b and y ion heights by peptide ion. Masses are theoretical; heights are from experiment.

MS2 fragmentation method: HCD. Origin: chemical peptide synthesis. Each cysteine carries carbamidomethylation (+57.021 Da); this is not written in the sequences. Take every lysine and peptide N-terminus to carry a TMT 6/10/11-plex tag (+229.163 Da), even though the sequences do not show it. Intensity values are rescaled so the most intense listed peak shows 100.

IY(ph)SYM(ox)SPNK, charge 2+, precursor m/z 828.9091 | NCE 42
983.4147 1 b5
836.3793 20 b4
674.4034 32 y4
673.3160 22 b3
587.3714 100 y3
586.2839 26 b2
490.3187 13 y2
376.2757 52 y1
343.2543 76 b1

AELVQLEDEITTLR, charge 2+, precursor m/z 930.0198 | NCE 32
1684.9207 5 b13
1571.8365 2 b12
1558.8323 18 y13
1470.7889 5 b11
1429.7897 23 y12
1369.7412 13 b10
1316.7056 33 y11
1256.6571 30 b9
1217.6372 38 y10
1127.6146 46 b8
1089.5786 28 y9
1012.5876 25 b7
976.4946 23 y8
883.5450 34 b6
847.4520 28 y7
770.4610 65 b5
732.4250 91 y6
715.3985 2 y12++
642.4024 88 b4
603.3824 34 y5
543.3340 89 b3
490.2984 13 y4
430.2499 100 b2
389.2507 9 y3
301.2073 50 b1
288.2030 9 y2
175.1190 54 y1

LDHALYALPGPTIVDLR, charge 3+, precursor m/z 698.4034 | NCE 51
967.5571 4 y9
942.5247 1 b6
870.5043 3 y8
813.4828 1 y7
779.4613 6 b5
716.4301 3 y6
666.3773 23 b4
615.3824 2 y5
595.3401 40 b3
502.2984 2 y4
458.2812 92 b2
403.2299 2 y3
390.2343 4 b5++
343.2543 7 b1
333.6923 34 b4++
298.1737 100 b3++
288.2030 47 y2
175.1190 19 y1

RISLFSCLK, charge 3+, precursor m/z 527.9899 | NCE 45
1093.6025 2 b7
1083.6069 1 y7
933.5719 6 b6
883.4909 7 y5
846.5399 6 b5
736.4225 29 y4
699.4715 14 b4
649.3904 23 y3
586.3874 12 b3
547.3049 6 b7++
499.3554 4 b2
489.3598 53 y2
467.2896 9 b6++
423.7736 11 b5++
386.2713 18 b1
376.2757 100 y1
350.2394 11 b4++
325.1989 2 y3++
293.6974 32 b3++
250.1813 4 b2++
193.6393 25 b1++

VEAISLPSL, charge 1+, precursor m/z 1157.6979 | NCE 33
1026.6033 2 b8
939.5712 1 b7
842.5185 40 b6
729.4344 100 b5
642.4024 58 b4
529.3184 57 b3
458.2812 28 b2
429.2708 2 y4
329.2386 14 b1
316.1867 9 y3

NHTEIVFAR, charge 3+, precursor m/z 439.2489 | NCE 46
734.4196 3 y6
711.3623 3 b4
605.3770 10 y5
582.3197 2 b3
492.2929 18 y4
481.2720 25 b2
393.2245 17 y3
356.1848 3 b4++
344.2131 100 b1
291.6635 7 b3++
246.1561 10 y2
241.1397 25 b2++
175.1190 42 y1

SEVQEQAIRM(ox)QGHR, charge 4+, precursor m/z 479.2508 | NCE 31
802.4144 8 b5
685.3413 13 y11++
673.3718 27 b4
621.3120 55 y10++
556.7907 45 y9++
545.3132 76 b3
497.2579 2 y4
492.7614 45 y8++
457.2429 21 y7++
446.2448 100 b2
400.7008 9 y6++
369.1993 4 y3
328.8434 1 y8+++
317.2022 5 b1
312.1779 1 y2
175.1190 12 y1